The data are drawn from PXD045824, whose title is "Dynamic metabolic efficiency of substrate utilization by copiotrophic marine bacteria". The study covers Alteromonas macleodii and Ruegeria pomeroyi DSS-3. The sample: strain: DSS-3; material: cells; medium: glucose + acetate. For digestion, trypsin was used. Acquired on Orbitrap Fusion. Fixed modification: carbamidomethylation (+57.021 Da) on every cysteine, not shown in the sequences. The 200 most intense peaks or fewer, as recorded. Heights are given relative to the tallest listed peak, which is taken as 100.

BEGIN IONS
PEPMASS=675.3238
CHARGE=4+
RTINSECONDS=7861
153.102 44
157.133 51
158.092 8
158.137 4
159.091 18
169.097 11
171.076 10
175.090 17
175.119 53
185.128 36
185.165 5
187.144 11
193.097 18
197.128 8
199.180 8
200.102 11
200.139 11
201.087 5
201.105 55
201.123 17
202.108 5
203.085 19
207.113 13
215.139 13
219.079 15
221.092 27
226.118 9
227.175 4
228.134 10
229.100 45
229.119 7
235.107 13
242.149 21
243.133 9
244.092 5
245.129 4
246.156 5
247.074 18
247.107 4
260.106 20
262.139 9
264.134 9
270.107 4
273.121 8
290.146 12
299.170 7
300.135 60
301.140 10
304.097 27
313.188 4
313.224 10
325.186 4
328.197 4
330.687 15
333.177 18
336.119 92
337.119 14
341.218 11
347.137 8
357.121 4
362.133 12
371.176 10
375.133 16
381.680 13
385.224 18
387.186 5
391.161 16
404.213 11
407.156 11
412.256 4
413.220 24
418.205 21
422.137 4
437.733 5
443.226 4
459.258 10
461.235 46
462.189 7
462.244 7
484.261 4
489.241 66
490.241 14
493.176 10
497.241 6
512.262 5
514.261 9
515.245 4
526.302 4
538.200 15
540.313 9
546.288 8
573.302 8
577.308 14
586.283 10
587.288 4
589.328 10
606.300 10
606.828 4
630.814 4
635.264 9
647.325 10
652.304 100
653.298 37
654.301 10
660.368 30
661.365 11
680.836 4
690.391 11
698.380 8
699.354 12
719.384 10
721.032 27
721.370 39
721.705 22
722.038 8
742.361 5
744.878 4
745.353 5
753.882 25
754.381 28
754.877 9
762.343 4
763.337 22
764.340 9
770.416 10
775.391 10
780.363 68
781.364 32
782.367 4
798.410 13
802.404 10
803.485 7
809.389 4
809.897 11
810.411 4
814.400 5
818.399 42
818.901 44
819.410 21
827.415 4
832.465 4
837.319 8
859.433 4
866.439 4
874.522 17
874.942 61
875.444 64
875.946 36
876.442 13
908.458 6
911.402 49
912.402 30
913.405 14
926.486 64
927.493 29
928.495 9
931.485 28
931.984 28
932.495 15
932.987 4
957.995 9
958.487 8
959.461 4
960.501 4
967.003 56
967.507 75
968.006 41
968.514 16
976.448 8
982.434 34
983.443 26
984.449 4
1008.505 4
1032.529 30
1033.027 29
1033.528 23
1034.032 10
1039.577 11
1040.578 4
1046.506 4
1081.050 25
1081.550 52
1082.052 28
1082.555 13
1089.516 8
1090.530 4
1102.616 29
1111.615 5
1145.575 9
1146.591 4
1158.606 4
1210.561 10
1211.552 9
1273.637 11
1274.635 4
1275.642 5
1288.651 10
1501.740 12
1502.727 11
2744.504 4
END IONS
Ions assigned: 262.139 y2 | 333.177 y3 | 404.213 y4 | 461.235 y5 | 589.328 y6 | 660.368 y7 | 330.687 y7^2 | 775.391 y8 | 437.733 y9^2 | 573.302 y11^2 | 630.814 y12^2 | 753.882 y14^2 | 818.399 y15^2 | 874.942 y16^2 | 931.485 y17^2 | 967.003 y18^2 | 1032.529 y19^2 | 1081.050 y20^2 | 721.032 y20^3 | 221.092 b2 | 336.119 b3 | 538.200 b5 | 837.319 b8 | 387.186 y4-NH3 | 443.226 y5-H2O | 744.878 y14-H2O^2 | 809.389 y15-H2O^2 | 866.439 y16-NH3^2 | 957.995 y18-H2O^2 | 203.085 b2-H2O | 1210.561 b23-NH3^2 | 193.097 a2 | 200.102 internal GAA | 300.135 internal MAP | 304.097 internal GDM | 328.197 internal AKGA | 371.176 internal APMA | 375.133 internal GDMA | 413.220 internal PMAI | 526.302 internal PMAII | 301.140 internal MAP iso1 | 337.119 b3 iso1 | 661.365 y7 iso1 | 721.370 y20^3 iso1 | 721.705 y20^3 iso2 | 722.038 y20^3 iso3 | 754.381 y14^2 iso1 | 754.877 y14^2 iso2 | 818.901 y15^2 iso1 | 819.410 y15^2 iso2 | 875.444 y16^2 iso1 | 875.946 y16^2 iso2 | 876.442 y16^2 iso3 | 931.984 y17^2 iso1 | 967.507 y18^2 iso1 | 968.006 y18^2 iso2 | 968.514 y18^2 iso3 | 1033.027 y19^2 iso1 | 1033.528 y19^2 iso2 | 1034.032 y19^2 iso3 | 1081.550 y20^2 iso1 | 1082.052 y20^2 iso2 | 1082.555 y20^2 iso3
Best candidate: YGDMAPMAIIEFVDRDVDAKGAADK
Chance of being right: 99%
Modified residues: none
Elemental formula: C117H184N30O39S2
Calculated mass: 2697.2778 Da
Precursor error: -4.3 ppm
From protein: Large ribosomal subunit protein bL17 (rplQ, Q5LW31)
Taxon: Ruegeria pomeroyi
Order not fixed by the main ion series: Y1-G2, M4-A5, F12-V13, R15-D16, D24-K25
Probable co-eluting peptide: AIGVAQSALDIAMQYAQDR [z=3] - 175.119 y1 | 185.128 b2 | 242.149 b3 | 290.146 y2 | 341.218 b4 | 412.256 b5 | 418.205 y3 | 489.241 y4 | 540.313 b6 | 652.304 y5 | 698.380 b8 | 780.363 y6 | 911.402 y7 | 982.434 y8 | 1039.577 b11